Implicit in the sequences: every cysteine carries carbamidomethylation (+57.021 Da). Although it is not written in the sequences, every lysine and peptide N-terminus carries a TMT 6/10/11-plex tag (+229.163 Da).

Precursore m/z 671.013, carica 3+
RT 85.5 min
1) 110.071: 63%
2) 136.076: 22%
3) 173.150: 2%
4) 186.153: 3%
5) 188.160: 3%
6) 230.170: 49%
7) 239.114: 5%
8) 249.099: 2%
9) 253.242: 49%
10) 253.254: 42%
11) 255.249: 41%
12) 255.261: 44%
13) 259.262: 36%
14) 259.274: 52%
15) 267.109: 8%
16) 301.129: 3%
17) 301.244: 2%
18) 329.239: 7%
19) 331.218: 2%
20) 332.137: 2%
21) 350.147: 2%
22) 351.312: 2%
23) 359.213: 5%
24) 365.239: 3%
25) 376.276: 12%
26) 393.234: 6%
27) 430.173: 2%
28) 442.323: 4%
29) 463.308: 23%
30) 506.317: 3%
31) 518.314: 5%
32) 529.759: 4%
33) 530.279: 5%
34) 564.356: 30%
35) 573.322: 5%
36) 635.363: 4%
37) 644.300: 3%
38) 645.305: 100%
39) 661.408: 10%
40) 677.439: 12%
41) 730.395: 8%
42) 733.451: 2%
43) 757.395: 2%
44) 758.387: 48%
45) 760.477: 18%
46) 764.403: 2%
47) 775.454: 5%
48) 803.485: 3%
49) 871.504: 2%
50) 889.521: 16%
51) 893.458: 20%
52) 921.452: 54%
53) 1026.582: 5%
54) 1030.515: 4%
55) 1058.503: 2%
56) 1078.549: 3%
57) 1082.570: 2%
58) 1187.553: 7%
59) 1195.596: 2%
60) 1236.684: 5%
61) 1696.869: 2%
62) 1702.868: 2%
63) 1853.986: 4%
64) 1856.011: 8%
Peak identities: 376.276 y1 +K, 463.308 y2 +S, 564.356 y3 +T, 677.439 y4 +I, 359.213 b1 +E, 530.279 b3 +GN, 645.305 b4 +D, 758.387 b5 +L, 921.452 b6 +Y, 1058.503 b7 +H, 529.759 b7 2+, 1187.553 b8 +E, 760.477 y5-CH4SO, 889.521 y6-CH4SO, 1026.582 y7-CH4SO, 331.218 a1, 730.395 a5, 893.458 a6, 1030.515 a7, 239.114 internal HE-CO, 249.099 internal HE-H2O, 267.109 internal HE, 301.129 internal YH, 430.173 internal YHE, 110.071 imm H, 136.076 imm Y, 230.170 cleaved tag
Proposed sequence: EGNDLYHEM[Oxidation]ITSK - 99%
Modifications: oxidation on M9; Formula: C81[13C]8H141N19[15N]2O29S; Backbone bonds with an ion: 11 of 12; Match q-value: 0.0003; Organism: Mytilus galloprovincialis; Measured neutral mass: 2010.017 Da

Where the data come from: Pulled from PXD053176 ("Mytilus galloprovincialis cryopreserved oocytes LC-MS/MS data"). Sample from Mytilus galloprovincialis. Enzyme: trypsin. These spectra were measured on LTQ Orbitrap Elite.